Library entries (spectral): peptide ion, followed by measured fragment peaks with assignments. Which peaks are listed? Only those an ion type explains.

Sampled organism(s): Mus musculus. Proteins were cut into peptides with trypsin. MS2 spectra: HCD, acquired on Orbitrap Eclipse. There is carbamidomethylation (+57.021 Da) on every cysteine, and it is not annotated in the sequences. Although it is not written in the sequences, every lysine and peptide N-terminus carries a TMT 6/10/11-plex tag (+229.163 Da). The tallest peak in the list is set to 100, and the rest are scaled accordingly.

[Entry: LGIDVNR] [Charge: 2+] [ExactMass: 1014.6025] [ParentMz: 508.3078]
m/z,интенсивность (%),отнесение
727.455,4,b5
673.363,9,y6
628.387,55,b4
513.360,8,b3
503.258,3,y4
486.231,2,y4-17
485.365,6,a3
400.276,14,b2
388.230,31,y3
371.204,5,y3-17
343.254,14,b1
315.259,10,a1
289.162,2,y2
286.140,6,int(GID)
272.135,11,y2-17
230.170,100,intact tag
175.119,39,y1
158.092,10,y1-17
112.087,5,imm R-17
END
Conf.: almost certain

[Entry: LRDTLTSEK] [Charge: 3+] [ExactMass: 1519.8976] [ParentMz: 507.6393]
m/z,интенсивность (%),отнесение
1145.633,3,b8
1117.637,5,a8
811.486,6,b5-17
698.402,23,b4-17
693.397,22,y4
675.386,5,y4-18
614.381,4,b3
597.355,28,b3-17
592.349,31,y3
573.322,3,b8^2+
505.317,16,y2
501.636,4,p-18^3+
487.307,5,y2-18
482.328,6,b2-17
376.275,37,y1
343.254,14,b1
315.259,8,a1
307.695,20,b3^2+
250.181,7,b2^2+
230.170,100,intact tag
END
Conf.: almost certain

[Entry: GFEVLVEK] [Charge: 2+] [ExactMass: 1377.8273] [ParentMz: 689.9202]
m/z,интенсивность (%),отнесение
1092.652,6,y7
1003.567,16,b7
975.574,2,a7
945.582,8,y6
927.573,2,y6-18
874.524,27,b6
846.529,4,a6
816.540,14,y5
775.456,54,b5
747.461,9,a5
717.471,26,y4
680.915,2,p-18^2+
662.371,62,b4
634.377,18,a4
604.387,27,y3
563.303,79,b3
535.308,22,a3
505.318,33,y2
487.308,3,y2-18
434.260,20,b2
406.265,17,a2
376.276,51,y1
376.186,2,int(FEV)
287.191,19,b1
277.118,4,int(FE)
259.196,7,a1
230.170,100,intact tag
229.118,3,int(EV)
213.159,2,int(VL)
201.123,3,int(EV-28)
185.164,2,int(VL-28)
120.080,20,imm F
END
Conf.: almost certain

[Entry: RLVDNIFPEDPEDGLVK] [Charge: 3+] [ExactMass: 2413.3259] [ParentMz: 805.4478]
m/z,интенсивность (%),отнесение
1429.769,14,b10 M+1
1428.765,13,b10
1327.693,8,y10
1101.598,6,y8
1087.644,21,b7
1070.620,5,b7-17
1059.650,36,a7
986.573,53,y7
940.578,25,b6
923.551,7,b6-17
912.582,41,a6
889.519,14,y6
871.508,6,y6-18
827.493,48,b5
810.467,23,b5-17
760.476,31,y5
715.389,14,b10^2+ M+1
714.887,11,b10^2+
713.450,51,b4
696.424,16,b4-17
645.449,63,y4
598.423,4,b3
592.852,4,b8^2+
588.428,10,y3
581.397,6,b3-17
544.326,19,b7^2+
512.235,6,int(PEDGL)
489.198,6,int(FPED)
482.329,7,b2-17
475.344,59,y2
470.793,27,b6^2+
414.250,64,b5^2+
405.737,7,b5-17^2+
399.151,7,int(PEDG)
386.271,8,b1
376.276,100,y1
357.229,60,b4^2+
342.129,57,int(PED)
324.119,4,int(PED-18)
230.170,81,intact tag
227.102,26,int(PE)
213.087,4,int(DP)
199.107,23,int(PE-28)
185.092,5,int(DP-28)
120.081,45,imm F
END
Conf.: almost certain